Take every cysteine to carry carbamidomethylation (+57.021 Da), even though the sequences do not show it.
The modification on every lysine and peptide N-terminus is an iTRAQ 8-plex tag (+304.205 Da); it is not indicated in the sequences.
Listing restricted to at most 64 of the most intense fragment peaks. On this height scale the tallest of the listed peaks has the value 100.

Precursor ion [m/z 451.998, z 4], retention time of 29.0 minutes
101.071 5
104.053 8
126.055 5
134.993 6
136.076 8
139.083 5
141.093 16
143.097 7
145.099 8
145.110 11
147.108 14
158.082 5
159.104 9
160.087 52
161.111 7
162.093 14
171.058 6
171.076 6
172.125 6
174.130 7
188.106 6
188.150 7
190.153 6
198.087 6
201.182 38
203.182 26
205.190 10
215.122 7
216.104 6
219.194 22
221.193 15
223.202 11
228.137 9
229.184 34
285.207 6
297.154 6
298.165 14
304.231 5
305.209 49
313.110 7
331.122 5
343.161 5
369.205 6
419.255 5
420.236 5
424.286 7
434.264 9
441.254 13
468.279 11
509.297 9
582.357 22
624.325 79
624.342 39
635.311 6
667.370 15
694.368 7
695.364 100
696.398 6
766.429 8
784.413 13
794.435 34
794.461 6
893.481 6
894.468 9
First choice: FGDAVVQSDMK (99%)
Modified residues: only the fixed ones
Chemical formula: C65[13C]14H129N19[15N]2O24S
Calculated monoisotopic mass: 1803.9650 Da
Cleavages seen: 6 of 10
Neutral mass: 1803.963 Da
Residues whose order the peaks leave open: F1-G2, V6-Q7, S8-D9, M10-K11
Peak annotations:
m/z 101.07: immonium Q
m/z 104.05: immonium M
m/z 305.21: intact tag
m/z 313.11: int(QSD-H2O)
m/z 331.12: int(QSD)
m/z 343.16: int(GDAV)
m/z 424.29: a1+
m/z 509.30: b2+
m/z 582.36: y2+
m/z 624.33: b3+
m/z 667.37: a4+
m/z 695.36: b4+
m/z 784.41: y4+
m/z 794.44: b5+
m/z 894.47: y5-H2O+

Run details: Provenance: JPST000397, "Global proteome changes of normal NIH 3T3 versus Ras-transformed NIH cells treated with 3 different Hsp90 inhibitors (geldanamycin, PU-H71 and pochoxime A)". Species sampled: Mus musculus. Conditions of this sample: material: cultured fibroblast cells; time: 24 h treatment; medium: DMEM with 10% fetal bovine serum; mixed in run: normal NIH-3T3 and Ras-transformed NIH-3T3 cells treated with vehicle (DMSO), geldanamycin, PU-H71 or pochoxime A. The protease here was trypsin. Acquired on TripleTOF 5600.